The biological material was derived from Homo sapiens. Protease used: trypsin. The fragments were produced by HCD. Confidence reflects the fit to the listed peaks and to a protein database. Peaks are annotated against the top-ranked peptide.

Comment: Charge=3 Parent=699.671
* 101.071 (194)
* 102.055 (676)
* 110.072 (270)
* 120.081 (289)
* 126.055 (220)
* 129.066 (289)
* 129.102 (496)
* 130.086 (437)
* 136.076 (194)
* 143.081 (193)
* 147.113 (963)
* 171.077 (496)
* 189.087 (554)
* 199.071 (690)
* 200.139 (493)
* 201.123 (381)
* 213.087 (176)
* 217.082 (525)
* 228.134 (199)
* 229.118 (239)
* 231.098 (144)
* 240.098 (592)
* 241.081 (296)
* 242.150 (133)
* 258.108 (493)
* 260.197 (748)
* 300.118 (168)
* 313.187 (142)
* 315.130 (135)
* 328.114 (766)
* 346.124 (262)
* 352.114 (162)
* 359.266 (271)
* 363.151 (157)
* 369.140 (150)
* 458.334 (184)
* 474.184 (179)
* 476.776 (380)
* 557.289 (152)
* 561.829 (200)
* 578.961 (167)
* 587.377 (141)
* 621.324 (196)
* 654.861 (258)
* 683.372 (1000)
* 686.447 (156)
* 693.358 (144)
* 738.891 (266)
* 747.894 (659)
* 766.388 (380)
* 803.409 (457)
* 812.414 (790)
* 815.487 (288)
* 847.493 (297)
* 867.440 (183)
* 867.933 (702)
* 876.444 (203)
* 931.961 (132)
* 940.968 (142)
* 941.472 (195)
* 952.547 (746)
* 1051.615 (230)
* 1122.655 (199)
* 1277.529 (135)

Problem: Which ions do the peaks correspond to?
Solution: imm(Q) = 101.07; imm(E) = 102.06; imm(H) = 110.07; y1-H2O = 129.10; y1-NH3 = 130.09; y1 = 147.11; a2 = 189.09; b2-H2O = 199.07; EV-CO internal = 201.12; TE-H2O internal = 213.09; b2 = 217.08; EV internal = 229.12; TE internal = 231.10; EQ-H2O internal = 240.10; EQ internal = 258.11; y2 = 260.20; GGEA internal = 315.13; b3-H2O = 328.11; b3 = 346.12; y3 = 359.27; y4 = 458.33; b4 = 474.18; y8++ = 476.78; y10++ = 561.83; y5 = 587.38; y12++ = 654.86; y13++ = 683.37; y6 = 686.45; y14-H2O++ = 738.89; y14++ = 747.89; y15-H2O++ = 803.41; y15++ = 812.41; y7 = 815.49; y16-H2O++ = 867.44; y16-NH3++ = 867.93; y16++ = 876.44; y17-H2O++ = 931.96; y17++ = 940.97; y17++ isotope = 941.47; y8 = 952.55; y9 = 1051.62; y10 = 1122.66

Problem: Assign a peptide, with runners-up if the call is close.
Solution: N(deam)TEQEEGGEAVHEVEVVIK 99%

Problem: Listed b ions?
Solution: b2, b3 and b4.

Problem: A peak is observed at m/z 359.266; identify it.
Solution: The signal at m/z 359.266 corresponds to y3, namely the last 3 residues (VIK), charge 1+.

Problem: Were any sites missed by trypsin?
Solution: Zero missed sites.

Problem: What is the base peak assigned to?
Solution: It is y13++ at m/z 683.372: the last 13 residues (GGEAVHEVEVVIK), charge 2+.